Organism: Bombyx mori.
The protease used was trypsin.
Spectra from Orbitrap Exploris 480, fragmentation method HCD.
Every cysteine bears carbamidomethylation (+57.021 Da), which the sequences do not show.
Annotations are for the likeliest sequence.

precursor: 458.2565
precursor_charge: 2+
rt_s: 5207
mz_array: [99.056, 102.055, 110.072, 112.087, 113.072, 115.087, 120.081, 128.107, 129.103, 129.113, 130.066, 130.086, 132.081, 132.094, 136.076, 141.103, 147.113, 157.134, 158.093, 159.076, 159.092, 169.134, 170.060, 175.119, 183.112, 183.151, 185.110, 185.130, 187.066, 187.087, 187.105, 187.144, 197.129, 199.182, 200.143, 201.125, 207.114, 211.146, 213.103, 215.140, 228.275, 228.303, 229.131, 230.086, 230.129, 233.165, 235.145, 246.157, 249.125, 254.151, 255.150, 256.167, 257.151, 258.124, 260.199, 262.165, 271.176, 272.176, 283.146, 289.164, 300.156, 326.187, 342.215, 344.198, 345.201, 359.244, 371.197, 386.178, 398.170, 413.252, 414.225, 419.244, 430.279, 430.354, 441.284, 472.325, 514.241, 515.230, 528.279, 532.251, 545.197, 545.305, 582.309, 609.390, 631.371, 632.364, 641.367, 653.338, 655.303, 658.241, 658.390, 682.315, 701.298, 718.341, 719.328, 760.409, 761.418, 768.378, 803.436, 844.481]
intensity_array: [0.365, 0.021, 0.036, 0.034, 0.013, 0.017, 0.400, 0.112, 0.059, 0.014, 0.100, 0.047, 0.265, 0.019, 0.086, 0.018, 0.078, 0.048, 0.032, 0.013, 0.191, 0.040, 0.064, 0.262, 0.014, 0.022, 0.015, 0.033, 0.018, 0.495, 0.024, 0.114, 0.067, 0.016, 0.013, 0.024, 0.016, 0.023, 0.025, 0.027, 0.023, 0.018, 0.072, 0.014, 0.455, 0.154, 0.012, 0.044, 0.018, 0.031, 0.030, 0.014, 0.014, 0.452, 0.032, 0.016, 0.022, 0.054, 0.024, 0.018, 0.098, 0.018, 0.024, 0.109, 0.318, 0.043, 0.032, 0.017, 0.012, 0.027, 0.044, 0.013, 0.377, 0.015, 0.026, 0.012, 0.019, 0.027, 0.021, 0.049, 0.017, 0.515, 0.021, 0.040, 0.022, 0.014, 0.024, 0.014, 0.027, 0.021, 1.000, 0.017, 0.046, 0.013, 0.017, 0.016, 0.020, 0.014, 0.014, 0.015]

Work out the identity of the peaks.
- y_1 +R, 175.119
- y_2 +A, 246.157
- y_3 +L, 359.244
- y_4 +A, 430.279
- y_5 +D, 545.305
- y_6 +L, 658.390
- b_2 +AW, 258.124
- y_1-NH3, 158.093
- y_2-NH3, 229.131
- y_3-NH3, 342.215
- y_4-NH3, 413.252
- y_5-NH3, 528.279
- y_6-NH3, 641.367
- y_7-NH3++, 414.225
- a_2, 230.129
- internal-AL-CO, 157.134
- internal-AL, 185.130
- internal-ALA, 256.167
- internal-LDA, 300.156
- imm R-NH3, 112.087
- imm R, 129.113
- imm W, 159.092

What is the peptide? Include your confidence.
AWLDALAR 99%